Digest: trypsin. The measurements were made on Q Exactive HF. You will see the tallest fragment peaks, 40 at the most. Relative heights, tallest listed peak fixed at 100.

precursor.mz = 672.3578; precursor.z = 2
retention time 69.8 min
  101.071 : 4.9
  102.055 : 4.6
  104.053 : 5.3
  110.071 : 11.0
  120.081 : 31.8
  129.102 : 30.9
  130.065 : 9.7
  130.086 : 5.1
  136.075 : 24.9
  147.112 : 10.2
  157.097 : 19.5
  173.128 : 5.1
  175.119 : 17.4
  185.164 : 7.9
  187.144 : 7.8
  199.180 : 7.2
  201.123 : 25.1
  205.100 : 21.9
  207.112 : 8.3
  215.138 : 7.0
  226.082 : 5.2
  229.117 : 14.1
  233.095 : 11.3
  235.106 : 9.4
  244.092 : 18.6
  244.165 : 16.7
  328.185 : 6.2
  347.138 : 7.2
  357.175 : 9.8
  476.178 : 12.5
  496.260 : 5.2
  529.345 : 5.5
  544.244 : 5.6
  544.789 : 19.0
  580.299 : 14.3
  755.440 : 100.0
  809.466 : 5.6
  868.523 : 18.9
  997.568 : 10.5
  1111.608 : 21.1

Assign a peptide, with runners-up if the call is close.
TMNELPELLQR
Est. probability: 90%

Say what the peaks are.
175.119: y1
529.345: y4
755.440: y6
868.523: y7
997.568: y8
1111.608: y9
233.095: b2
347.138: b3
476.178: b4
205.100: a2
357.175: internal NEL
101.071: Q immonium
102.055: E immonium
104.053: M immonium